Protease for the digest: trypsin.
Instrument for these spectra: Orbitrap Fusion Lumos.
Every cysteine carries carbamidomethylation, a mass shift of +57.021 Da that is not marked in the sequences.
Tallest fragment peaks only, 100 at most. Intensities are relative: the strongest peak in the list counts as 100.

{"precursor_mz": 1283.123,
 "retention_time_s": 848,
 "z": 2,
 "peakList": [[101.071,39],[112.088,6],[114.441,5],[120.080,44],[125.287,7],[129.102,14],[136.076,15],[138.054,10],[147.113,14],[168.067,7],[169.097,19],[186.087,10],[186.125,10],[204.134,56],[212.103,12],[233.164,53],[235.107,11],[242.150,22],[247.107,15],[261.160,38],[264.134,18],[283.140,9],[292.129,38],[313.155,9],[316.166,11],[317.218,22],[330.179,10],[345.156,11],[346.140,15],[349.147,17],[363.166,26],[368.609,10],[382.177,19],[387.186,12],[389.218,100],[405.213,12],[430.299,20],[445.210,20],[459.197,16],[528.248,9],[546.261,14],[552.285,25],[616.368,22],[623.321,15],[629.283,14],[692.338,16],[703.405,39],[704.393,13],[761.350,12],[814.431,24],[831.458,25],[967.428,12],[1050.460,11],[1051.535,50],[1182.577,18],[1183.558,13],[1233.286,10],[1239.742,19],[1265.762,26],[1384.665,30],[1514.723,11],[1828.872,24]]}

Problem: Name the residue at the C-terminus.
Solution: Lysine [K].

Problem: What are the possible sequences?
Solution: FIQYANPAFETTMGYQSGELIGK (confidence 99%)

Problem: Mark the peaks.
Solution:
m/z 101.071: immonium Q
m/z 120.080: immonium F
m/z 129.102: y1-H2O
m/z 136.076: immonium Y
m/z 147.113: y1
m/z 169.097: int. PA
m/z 186.087: int. AN
m/z 186.125: y2-H2O
m/z 204.134: y2
m/z 212.103: int. NP
m/z 233.164: a2
m/z 235.107: int. YA
m/z 242.150: int. IQ
m/z 261.160: b2
m/z 264.134: int. QY-CO
m/z 283.140: int. ANP
m/z 292.129: int. QY
m/z 316.166: int. PAF
m/z 317.218: y3
m/z 363.166: int. QYA
m/z 387.186: int. SGEL
m/z 389.218: b3
m/z 405.213: int. IQY
m/z 430.299: y4
m/z 445.210: int. PAFE
m/z 552.285: b4
m/z 616.368: y6
m/z 623.321: b5
m/z 703.405: y7
m/z 814.431: y8-NH3
m/z 831.458: y8
m/z 1051.535: y10
m/z 1182.577: y11
m/z 1384.665: y13
m/z 1514.723: b13
m/z 1828.872: y17